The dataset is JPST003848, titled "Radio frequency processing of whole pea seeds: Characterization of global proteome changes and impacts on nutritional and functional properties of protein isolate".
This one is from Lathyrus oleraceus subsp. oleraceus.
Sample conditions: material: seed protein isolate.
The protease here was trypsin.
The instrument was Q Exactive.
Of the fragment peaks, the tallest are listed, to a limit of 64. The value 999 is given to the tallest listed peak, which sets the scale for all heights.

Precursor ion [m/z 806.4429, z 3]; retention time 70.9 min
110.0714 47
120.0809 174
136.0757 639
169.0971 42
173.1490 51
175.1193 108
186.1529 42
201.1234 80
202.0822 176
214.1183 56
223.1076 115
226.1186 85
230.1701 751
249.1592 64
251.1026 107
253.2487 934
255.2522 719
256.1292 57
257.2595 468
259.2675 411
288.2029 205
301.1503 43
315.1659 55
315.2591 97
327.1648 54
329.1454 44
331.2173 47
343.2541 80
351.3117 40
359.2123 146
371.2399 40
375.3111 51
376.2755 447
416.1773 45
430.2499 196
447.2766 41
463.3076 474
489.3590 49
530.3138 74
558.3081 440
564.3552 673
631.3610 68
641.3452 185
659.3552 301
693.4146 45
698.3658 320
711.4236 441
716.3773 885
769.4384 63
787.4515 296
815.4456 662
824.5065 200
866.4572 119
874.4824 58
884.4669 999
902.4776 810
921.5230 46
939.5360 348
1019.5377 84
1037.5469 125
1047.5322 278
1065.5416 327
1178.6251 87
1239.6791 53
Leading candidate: [+229.1629]-EAQTGVSYISNVDLFTSK[+229.1629], probability 0.90
Molecular formula: C102[13C]8H175N23[15N]2O35 | Theoretical neutral mass: 2416.2892 Da | Precursor error: +7.3 ppm | Matched intensity: 74% | Bond coverage: 15 of 17 | From protein: Fe2OG dioxygenase domain-containing protein (KIW84_061262, A0A9D4W1Y6) | Position in protein: 131-148 | Measured neutral mass: 2416.307 Da
Matched peaks:
m/z 376.28: y1
m/z 463.31: y2
m/z 564.36: y3
m/z 711.42: y4
m/z 824.51: y5
m/z 939.54: y6
m/z 1239.68: y9
m/z 359.21: b1
m/z 430.25: b2
m/z 558.31: b3
m/z 659.36: b4
m/z 716.38: b5
m/z 815.45: b6
m/z 902.48: b7
m/z 1065.54: b8
m/z 1178.63: b9
m/z 693.41: y4-H2O
m/z 921.52: y6-H2O
m/z 641.35: b4-H2O
m/z 698.37: b5-H2O
m/z 884.47: b7-H2O
m/z 1047.53: b8-H2O
m/z 331.22: a1
m/z 530.31: a3
m/z 631.36: a4
m/z 787.45: a6
m/z 874.48: a7
m/z 1037.55: a8
m/z 201.12: internal IS
m/z 202.08: internal SN
m/z 214.12: internal NV
m/z 223.11: internal SY-CO
m/z 251.10: internal SY
m/z 301.15: internal AQT
m/z 315.17: internal ISN
m/z 329.15: internal NVD
m/z 416.18: internal SNVD
m/z 120.08: imm. F
m/z 136.08: imm. Y
m/z 230.17: whole tag